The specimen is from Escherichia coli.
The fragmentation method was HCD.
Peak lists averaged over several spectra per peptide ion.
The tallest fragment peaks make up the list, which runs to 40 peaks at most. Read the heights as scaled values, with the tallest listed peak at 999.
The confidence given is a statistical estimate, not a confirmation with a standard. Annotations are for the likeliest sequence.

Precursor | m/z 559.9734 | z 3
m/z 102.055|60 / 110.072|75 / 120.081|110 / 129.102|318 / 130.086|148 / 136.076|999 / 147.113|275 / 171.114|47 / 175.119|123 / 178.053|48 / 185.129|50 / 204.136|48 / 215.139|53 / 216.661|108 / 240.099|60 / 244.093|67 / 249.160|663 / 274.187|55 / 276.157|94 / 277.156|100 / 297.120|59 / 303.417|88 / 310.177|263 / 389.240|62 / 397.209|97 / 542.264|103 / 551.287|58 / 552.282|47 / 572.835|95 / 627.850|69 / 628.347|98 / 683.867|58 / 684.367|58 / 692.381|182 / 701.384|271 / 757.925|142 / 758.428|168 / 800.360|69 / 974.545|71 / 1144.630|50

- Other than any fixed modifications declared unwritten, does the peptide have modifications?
  Modifications to report: none.

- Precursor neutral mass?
  Computed: 1676.898 Da. Method: (m/z − 1.00728) × 3.

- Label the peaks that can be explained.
  imm(E) at 102.055; y1-18 at 129.102; y1-17 at 130.086; imm(Y) at 136.076; y1 at 147.113; int. GL at 171.114; a2 at 249.160; y2 at 276.157; b2 at 277.156; y3 at 389.240; y10^2 at 572.835; y11-18^2 at 627.850; y11-17^2 at 628.347; y12-18^2 at 692.381; y12^2 at 701.384; y13^2 at 757.925; y13^2+i at 758.428; y8 at 974.545

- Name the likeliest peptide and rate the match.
  YIEQGLSKEQILEK
Probability correct: 0.99

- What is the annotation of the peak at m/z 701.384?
  m/z 701.384 is due to y12^2, that is, the last 12 residues (EQGLSKEQILEK), charge 2+.

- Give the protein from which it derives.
  Glycine betaine/proline betaine transport system ATP-binding protein ProV (proV, P14175), residues 24 to 37.

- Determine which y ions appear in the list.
  y1, y2, y3, y8, y10, y12 and y13.